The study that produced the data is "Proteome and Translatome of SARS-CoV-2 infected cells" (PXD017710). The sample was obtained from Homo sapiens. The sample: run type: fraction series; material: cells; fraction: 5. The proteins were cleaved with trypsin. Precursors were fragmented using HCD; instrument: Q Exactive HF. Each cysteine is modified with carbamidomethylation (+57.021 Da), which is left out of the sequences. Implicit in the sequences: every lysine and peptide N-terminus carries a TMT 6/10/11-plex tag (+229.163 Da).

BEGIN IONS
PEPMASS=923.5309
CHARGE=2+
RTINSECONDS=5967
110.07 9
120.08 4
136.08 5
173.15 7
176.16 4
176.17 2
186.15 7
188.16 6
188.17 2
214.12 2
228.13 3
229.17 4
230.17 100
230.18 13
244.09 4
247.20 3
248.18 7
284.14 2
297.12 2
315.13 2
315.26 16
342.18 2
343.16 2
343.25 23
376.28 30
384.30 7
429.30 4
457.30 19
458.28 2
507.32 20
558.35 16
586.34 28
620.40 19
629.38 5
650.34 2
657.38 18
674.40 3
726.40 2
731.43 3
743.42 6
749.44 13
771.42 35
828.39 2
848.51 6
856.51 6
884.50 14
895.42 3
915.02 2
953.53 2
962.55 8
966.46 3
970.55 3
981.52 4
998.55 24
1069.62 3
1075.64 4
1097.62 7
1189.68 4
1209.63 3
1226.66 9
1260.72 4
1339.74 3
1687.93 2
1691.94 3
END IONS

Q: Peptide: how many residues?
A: It has 12 residues.

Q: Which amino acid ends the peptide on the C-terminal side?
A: K, lysine.

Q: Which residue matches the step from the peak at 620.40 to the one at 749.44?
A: Taking the difference yields 129.04, in agreement with glutamate (E), residue mass 129.04.

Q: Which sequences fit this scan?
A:
* LNEANLNVELMK (confidence 99%)

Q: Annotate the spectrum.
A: 214.12 int NV | 228.13 int NL | 230.17 cleaved tag | 244.09 int NE | 297.12 int NEA-H2O | 315.13 int NEA | 315.26 a1+ | 342.18 int NLN | 343.16 int NVE | 343.25 b1+ | 376.28 y1+ | 429.30 a2+ | 457.30 b2+ | 507.32 y2+ | 558.35 a3+ | 586.34 b3+ | 620.40 y3+ | 629.38 a4+ | 657.38 b4+ | 731.43 y4-H2O+ | 743.42 a5+ | 749.44 y4+ | 771.42 b5+ | 848.51 y5+ | 856.51 a6+ | 884.50 b6+ | 915.02 p-NH3++ | 962.55 y6+ | 970.55 a7+ | 981.52 b7-NH3+ | 998.55 b7+ | 1069.62 a8+ | 1075.64 y7+ | 1097.62 b8+ | 1189.68 y8+ | 1209.63 b9-NH3+ | 1226.66 b9+ | 1260.72 y9+ | 1339.74 b10+

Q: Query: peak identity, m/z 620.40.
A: Ion y3+ is the peak at m/z 620.40: the last 3 residues (LMK), charge 1+.